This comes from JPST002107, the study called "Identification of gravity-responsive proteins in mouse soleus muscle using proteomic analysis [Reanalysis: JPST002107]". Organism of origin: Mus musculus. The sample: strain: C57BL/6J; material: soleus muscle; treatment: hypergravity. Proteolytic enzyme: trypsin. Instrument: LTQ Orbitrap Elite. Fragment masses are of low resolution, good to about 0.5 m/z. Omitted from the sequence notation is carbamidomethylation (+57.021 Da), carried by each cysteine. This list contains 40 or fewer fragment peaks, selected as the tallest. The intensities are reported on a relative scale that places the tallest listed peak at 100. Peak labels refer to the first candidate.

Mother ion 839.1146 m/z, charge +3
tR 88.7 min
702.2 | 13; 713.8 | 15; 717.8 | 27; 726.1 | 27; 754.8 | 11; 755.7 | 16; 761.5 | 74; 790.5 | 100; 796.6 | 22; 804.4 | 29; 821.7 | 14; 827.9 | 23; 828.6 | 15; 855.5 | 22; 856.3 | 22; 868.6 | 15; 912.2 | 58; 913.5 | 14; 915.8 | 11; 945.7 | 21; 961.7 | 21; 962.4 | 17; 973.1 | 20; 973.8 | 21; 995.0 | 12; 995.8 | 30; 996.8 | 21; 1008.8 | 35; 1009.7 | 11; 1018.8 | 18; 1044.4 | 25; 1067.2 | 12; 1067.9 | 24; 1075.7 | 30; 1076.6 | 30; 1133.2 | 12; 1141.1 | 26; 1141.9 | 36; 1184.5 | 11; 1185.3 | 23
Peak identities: 868.6 y15(2+); 961.7 y16(2+) +W; 1018.8 y17(2+) +N; 1075.7 y18(2+) +N; 1141.1 y19(2+) +M; 995.0 b16(2+); 1141.9 b19(2+) +PPV; 1185.3 b20(2+) +S; 761.5 y19(3+) or b19(3+)
Putative IDs:
#1 SFMNNWEVYKLLAHVRPPVSK (confidence 99%)
Modified residues: none; Precursor mass error: +0.6 ppm; Intensity explained: 26%; Protein: ATP-dependent 6-phosphofructokinase, muscle type (Pfkm, P47857)